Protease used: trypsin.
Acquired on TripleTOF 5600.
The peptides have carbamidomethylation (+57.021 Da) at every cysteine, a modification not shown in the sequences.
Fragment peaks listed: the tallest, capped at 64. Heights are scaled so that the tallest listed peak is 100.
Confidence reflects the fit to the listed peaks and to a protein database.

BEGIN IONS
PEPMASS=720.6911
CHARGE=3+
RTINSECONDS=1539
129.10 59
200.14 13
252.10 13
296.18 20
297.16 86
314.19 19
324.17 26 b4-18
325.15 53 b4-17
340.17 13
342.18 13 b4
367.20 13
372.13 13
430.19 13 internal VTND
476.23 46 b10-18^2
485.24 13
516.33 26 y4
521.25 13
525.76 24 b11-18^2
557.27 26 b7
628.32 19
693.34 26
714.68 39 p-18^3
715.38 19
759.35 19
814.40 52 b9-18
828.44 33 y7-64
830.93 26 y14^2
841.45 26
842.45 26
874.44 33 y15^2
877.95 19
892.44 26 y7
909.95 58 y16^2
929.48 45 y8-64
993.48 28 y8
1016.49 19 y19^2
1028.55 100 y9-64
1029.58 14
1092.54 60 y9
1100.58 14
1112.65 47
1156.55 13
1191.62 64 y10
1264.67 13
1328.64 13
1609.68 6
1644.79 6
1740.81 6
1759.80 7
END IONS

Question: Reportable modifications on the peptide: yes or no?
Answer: Yes. The peptide carries the following: oxidation on M16.

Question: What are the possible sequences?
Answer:
1) QGGVASGFQHVVTNDM[Oxidation]NVKR	0.99

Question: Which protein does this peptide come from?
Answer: Macrophage-capping protein (A0A8C1XWS7), residues 178 to 197; the same sequence is also encoded elsewhere (other genes: 21).